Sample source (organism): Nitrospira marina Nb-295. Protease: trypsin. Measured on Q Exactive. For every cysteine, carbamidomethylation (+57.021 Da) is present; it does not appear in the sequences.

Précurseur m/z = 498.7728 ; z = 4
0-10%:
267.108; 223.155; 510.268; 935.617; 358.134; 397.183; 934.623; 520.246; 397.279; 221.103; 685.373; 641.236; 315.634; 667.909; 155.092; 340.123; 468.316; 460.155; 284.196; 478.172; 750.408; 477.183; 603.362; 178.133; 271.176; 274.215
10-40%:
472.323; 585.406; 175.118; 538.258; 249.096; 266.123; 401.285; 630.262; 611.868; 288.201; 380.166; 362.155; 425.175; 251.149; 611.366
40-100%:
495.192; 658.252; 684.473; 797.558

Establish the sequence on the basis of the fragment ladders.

Precursor neutral mass is 1991.062 Da (m/z 498.7728, charge state 4+).

Starting from water plus a proton (19.018), the y series reads from the C-terminus:
y1 175.118: +156.100 = R
y2 288.201: +113.083 = L/I
y3 401.285: +113.084 = L/I
y4 472.323: +71.038 = A
y5 585.406: +113.083 = L/I
y6 684.473: +99.067 = V
y7 797.558: +113.085 = L/I
y8 934.623: +137.065 = H
Delta mass, final y ion to intact peptide (MH+): 1057.45 = a stretch that the mass alone does not identify

b ions read from the N-terminal end; the starting point is a proton (1.007):
b2 266.123: +265.116 = possibly H + Q
b3 380.166: +114.043 = N
b4 495.192: +115.026 = D
b5 658.252: +163.060 = Y

Joining the ladders at b 658.252 and y 934.623: 400.20 = a stretch that the mass alone does not identify

Sequence with mass gaps: <265.116>NDY<400.20>HLVLALLR. L = Leu or Ile.

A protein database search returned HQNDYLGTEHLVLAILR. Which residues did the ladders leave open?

HQ weighs 265.117, for the gap of 265.116.
LGTE weighs 400.196, for the gap of 400.20.
The whole peptide comes to 1991.059 Da, against 1991.062 measured.

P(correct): 0.99
Labelled peaks: y1 (175.12) | y2 (288.20) | y3 (401.29) | y4 (472.32) | y5 (585.41) | y6 (684.47) | y7 (797.56) | y8 (934.62) | y11 2+ (611.37) | y12 2+ (667.91) | b2 (266.12) | b3 (380.17) | b4 (495.19) | b5 (658.25) | y2-NH3 (271.18) | b2-NH3 (249.10) | b3-H2O (362.16) | b4-H2O (477.18) | a5 (630.26) | HL-CO internal (223.16) | HL internal (251.15) | EH internal (267.11) | VLA internal (284.20) | QND internal (358.13) | LVLA internal (397.28) | GTEH internal (425.18) | y11 2+ isotope (611.87)